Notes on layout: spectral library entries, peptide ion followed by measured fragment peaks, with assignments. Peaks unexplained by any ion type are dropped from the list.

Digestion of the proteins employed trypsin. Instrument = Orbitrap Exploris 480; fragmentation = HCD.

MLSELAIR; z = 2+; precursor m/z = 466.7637
157.133 2% int(LA-CO)
158.092 2% y1-NH3
173.130 5% int(LS-CO)
175.118 12% y1
185.128 2% int(LA)
189.086 2% int(SE-CO)
201.123 2% int(LS)
217.082 5% int(SE)
217.136 79% a2
245.131 10% b2
271.176 4% y2-NH3
288.203 3% y2
312.156 1% int(LSE-H2O)
330.165 6% int(LSE)
332.163 2% b3
342.213 3% y3-NH3
359.238 7% y3
401.202 6% int(SELA)
455.294 2% y4-NH3
472.322 17% y4
583.349 1% y5-H2O
601.364 10% y5
670.381 3% y6-H2O
671.368 2% y6-NH3
688.396 100% y6
783.468 3% y7-H2O
801.478 23% y7
Estimated probability: 0.99

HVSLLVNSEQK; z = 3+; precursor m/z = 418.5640
110.071 92% H immonium
129.101 93% y1-H2O
130.086 37% y1-NH3
147.112 92% y1
209.140 27% a2
237.134 68% b2
258.142 33% y2-NH3
275.169 24% y2
437.248 100% b4
491.245 31% y4
522.334 21% a5
550.330 62% b5
588.262 24% y5-NH3
605.285 63% y5
Estimated probability: 0.99